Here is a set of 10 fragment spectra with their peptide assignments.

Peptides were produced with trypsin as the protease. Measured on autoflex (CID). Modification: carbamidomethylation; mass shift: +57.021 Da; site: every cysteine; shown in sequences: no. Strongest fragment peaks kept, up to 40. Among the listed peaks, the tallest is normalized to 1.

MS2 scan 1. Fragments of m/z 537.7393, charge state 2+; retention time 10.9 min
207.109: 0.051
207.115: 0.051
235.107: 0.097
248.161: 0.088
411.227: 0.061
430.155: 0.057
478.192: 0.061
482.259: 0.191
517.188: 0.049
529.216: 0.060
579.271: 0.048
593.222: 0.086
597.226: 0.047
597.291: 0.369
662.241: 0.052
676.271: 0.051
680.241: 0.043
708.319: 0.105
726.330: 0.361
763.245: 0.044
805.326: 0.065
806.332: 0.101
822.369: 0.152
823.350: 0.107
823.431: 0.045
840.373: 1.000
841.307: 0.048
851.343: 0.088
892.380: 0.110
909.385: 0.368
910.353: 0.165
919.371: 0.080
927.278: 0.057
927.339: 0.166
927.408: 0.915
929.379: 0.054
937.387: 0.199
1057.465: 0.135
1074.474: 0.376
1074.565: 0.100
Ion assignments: 207.115 = a2, 235.107 = b2, 248.161 = y2, 411.227 = y3, 430.155 = internal NEDA, 478.192 = b4, 482.259 = y4, 579.271 = y5-H2O, 593.222 = b5, 597.291 = y5, 708.319 = y6-H2O, 726.330 = y6, 822.369 = y7-H2O, 823.350 = y7-NH3, 840.373 = y7, 909.385 = y8-H2O, 910.353 = b8-H2O, 927.408 = y8, 1074.474 = prec
Putative peptide: FSNEDAYTK (99%)
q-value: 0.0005

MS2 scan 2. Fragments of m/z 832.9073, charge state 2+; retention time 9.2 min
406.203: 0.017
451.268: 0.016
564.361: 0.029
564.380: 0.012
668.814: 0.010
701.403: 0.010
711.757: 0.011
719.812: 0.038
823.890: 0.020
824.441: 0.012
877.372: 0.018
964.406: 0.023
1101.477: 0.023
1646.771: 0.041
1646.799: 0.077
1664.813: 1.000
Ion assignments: 406.203 = y4, 451.268 = b4, 564.361 = b5, 701.403 = b6, 719.812 = y14²⁺, 823.890 = prec-H2O²⁺, 877.372 = y9, 964.406 = y10, 1101.477 = y11, 1664.813 = prec
Putative peptide: LISHLHSGQGNDGSSR (90%)
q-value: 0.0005

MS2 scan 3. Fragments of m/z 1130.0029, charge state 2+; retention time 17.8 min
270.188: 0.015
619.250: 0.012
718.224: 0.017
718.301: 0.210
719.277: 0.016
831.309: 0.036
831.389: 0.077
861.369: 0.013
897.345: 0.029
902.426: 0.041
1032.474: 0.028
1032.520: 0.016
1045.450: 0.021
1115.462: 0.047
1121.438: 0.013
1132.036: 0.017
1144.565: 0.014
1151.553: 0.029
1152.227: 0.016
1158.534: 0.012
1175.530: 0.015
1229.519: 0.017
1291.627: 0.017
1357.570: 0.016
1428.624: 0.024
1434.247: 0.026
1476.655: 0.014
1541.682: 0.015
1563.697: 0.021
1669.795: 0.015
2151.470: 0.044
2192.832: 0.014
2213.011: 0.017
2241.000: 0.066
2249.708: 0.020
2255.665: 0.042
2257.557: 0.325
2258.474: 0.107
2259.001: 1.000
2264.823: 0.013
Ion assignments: 619.250 = b6, 718.301 = y6, 831.389 = y7, 897.345 = b8, 902.426 = y8, 1115.462 = b10, 1144.565 = y10, 1291.627 = y11, 1357.570 = b12, 1428.624 = b13, 1541.682 = b14, 2259.001 = prec
Putative peptide: ISSDESYDAFLEALPEDDSR (90%)
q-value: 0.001

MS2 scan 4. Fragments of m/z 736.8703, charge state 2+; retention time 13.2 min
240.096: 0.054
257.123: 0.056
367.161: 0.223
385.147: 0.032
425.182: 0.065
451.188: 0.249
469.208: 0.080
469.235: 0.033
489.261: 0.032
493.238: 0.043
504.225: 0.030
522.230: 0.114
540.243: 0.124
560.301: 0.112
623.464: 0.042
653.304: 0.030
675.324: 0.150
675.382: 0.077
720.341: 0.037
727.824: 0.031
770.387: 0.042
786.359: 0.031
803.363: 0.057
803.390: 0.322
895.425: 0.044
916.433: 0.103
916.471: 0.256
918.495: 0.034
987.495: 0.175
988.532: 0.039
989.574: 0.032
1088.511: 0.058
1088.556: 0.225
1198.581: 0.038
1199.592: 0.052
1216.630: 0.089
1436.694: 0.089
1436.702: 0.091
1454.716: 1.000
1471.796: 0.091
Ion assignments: 240.096 = b2-NH3, 257.123 = b2, 469.208 = b4-NH3, 489.261 = y5, 540.243 = b5-NH3, 560.301 = y6, 675.324 = y7, 786.359 = y8-NH3, 803.390 = y8, 895.425 = b8-H2O, 916.471 = y9, 987.495 = y10, 1088.556 = y11, 1198.581 = y12-H2O, 1199.592 = y12-NH3, 1216.630 = y12
Putative peptide: QQQTALQDAEAAAK (99%)
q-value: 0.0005

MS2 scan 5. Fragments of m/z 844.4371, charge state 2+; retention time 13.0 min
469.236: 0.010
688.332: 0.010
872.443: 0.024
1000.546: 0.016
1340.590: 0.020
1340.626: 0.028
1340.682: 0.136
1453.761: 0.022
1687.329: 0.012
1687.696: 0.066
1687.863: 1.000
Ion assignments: 688.332 = b6, 872.443 = y8, 1000.546 = y9, 1340.682 = y12, 1453.761 = y13, 1687.863 = prec
Putative peptide: SFIPQDKPTEPTATR (90%)
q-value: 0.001

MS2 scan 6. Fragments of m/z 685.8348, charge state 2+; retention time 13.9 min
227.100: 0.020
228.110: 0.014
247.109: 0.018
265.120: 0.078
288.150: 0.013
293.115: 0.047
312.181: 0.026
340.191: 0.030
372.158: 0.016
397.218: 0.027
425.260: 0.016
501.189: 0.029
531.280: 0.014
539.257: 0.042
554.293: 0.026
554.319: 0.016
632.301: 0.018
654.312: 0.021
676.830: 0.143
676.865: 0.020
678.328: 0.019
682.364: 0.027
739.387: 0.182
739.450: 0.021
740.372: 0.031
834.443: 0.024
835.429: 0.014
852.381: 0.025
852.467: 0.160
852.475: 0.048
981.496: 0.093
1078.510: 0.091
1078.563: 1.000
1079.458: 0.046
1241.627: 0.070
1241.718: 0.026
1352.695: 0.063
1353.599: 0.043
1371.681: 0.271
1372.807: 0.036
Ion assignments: 265.120 = a2, 293.115 = b2, 312.181 = y2, 372.158 = b3-H2O, 425.260 = y3, 501.189 = b4-H2O, 531.280 = y9-NH3²⁺, 632.301 = b5, 654.312 = internal PELGQE, 676.830 = prec-H2O²⁺, 682.364 = y5, 739.387 = y6, 834.443 = y7-H2O, 835.429 = y7-NH3, 852.467 = y7, 981.496 = y8, 1078.563 = y9, 1241.627 = y10
Putative peptide: EYPELGQELHR (99%)
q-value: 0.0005

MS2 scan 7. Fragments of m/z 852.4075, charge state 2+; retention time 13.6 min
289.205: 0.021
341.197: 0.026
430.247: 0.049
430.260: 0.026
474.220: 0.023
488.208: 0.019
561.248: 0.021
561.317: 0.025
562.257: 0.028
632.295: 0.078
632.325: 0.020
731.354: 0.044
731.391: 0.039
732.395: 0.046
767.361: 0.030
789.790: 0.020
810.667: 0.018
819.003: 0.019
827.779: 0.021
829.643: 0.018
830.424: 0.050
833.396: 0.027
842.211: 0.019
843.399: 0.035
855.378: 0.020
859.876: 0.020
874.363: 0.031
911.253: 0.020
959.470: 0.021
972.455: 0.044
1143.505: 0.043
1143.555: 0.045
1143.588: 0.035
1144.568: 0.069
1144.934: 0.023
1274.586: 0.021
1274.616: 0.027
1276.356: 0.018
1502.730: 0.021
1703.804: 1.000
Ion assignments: 430.247 = y4, 474.220 = b5, 561.248 = b6, 632.295 = y6, 731.354 = y7, 767.361 = y15²⁺, 830.424 = y8, 843.399 = prec-H2O²⁺, 874.363 = b9, 959.470 = y9, 1143.555 = y11, 1274.586 = b13, 1703.804 = prec
Putative peptide: LGSTDSPSEVVSDPASR (99%)
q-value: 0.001

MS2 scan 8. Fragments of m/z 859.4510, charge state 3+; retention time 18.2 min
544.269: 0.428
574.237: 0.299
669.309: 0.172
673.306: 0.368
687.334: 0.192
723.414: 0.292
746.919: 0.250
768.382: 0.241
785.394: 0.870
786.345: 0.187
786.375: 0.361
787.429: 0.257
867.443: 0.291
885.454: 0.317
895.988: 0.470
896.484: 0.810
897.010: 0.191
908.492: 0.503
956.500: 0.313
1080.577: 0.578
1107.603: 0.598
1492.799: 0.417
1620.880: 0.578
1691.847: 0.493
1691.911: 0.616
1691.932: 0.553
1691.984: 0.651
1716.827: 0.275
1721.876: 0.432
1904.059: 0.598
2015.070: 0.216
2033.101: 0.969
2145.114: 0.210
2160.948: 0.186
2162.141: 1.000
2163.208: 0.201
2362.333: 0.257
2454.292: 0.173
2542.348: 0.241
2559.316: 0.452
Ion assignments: 544.269 = b5, 673.306 = b6, 723.414 = y7, 746.919 = y15²⁺, 768.382 = b7-H2O, 786.375 = b7, 867.443 = b8-H2O, 885.454 = b8, 895.988 = y18²⁺, 896.484 = y18²⁺ 13C, 908.492 = y9, 956.500 = b9, 1492.799 = y15, 1620.880 = y16, 1691.911 = y17, 1904.059 = y19, 2015.070 = y20-H2O, 2033.101 = y20, 2145.114 = y21-NH3, 2162.141 = y21
Putative peptide: VDTVEELVAQADVVTVNAPLHAGTK (90%)
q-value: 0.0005

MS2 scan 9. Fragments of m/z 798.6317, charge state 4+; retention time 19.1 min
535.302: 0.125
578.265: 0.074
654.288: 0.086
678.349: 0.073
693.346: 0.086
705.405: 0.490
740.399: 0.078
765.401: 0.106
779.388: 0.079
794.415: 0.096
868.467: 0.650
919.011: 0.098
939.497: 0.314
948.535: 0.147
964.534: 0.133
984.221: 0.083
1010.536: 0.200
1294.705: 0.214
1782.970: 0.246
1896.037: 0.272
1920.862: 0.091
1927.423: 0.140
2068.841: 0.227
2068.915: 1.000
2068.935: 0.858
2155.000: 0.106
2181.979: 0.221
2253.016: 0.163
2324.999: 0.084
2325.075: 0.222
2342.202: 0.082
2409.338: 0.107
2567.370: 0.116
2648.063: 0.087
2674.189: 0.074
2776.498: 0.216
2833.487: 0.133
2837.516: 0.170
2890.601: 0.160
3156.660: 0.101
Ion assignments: 535.302 = y4, 693.346 = b5, 705.405 = y6, 868.467 = y7, 939.497 = y8, 1010.536 = y9, 2068.915 = b16, 2181.979 = b17, 2253.016 = b18
Putative peptide: LQQHWSTFYDEKDFQDIAAYGLNFVR (90%)
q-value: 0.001

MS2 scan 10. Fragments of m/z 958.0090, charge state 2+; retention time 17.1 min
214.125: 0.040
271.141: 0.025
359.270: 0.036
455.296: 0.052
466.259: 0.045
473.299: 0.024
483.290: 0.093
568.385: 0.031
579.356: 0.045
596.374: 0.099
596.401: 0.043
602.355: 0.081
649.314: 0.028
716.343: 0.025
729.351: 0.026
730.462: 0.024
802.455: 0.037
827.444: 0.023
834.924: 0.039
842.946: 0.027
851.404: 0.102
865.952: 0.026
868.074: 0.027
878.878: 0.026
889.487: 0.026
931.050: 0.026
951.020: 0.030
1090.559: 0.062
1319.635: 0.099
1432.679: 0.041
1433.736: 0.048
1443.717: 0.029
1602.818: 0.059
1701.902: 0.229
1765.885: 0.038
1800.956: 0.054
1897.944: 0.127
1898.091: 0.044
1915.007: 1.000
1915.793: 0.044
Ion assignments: 359.270 = y3, 455.296 = y4-H2O, 466.259 = b5-NH3, 473.299 = y4, 483.290 = b5, 579.356 = b6-NH3, 596.374 = b6, 602.355 = y5, 802.455 = y7, 842.946 = y16-NH3²⁺, 889.487 = y8, 1090.559 = y10, 1319.635 = y12, 1602.818 = y15, 1701.902 = y16, 1800.956 = y17, 1915.007 = prec
Putative peptide: NVVGILNDSNSSLENIVK (99%)
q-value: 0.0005